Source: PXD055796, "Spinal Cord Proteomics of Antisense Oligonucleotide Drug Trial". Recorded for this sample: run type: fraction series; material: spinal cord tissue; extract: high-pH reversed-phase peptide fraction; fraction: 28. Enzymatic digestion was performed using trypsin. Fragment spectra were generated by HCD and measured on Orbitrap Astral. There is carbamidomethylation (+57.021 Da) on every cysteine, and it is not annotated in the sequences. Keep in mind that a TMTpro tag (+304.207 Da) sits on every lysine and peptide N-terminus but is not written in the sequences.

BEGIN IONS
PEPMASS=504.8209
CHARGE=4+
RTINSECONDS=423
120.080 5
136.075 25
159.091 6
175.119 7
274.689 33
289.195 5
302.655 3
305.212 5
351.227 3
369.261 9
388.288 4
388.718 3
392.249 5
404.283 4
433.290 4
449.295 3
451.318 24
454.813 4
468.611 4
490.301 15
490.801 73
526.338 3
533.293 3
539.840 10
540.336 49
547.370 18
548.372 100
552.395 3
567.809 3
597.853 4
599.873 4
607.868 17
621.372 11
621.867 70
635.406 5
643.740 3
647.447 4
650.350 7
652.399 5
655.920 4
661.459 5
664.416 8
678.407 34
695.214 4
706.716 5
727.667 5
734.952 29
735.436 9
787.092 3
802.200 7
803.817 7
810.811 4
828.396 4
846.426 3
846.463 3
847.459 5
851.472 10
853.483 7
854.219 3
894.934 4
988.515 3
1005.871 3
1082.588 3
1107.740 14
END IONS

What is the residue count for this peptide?
A total of 9 residues.

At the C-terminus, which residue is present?
Lysine, written K.

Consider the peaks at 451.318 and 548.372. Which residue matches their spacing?
The difference is 97.054, which corresponds to proline (P), residue mass 97.053.

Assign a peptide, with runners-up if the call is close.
{"KQDVYLLPK": 0.99}

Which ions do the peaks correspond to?
y2: 548.37
b3²⁺: 490.80
b5²⁺: 621.87
b4²⁺: 540.34
b6²⁺: 678.41
y2²⁺: 274.69
b7²⁺: 734.95
imm Y: 136.08
y1: 451.32
b1²⁺: 369.26
y3: 661.46
cleaved tag: 305.21
b2²⁺: 433.29

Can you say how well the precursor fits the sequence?
m/z (calc) = 504.8223; error = -2.8 ppm.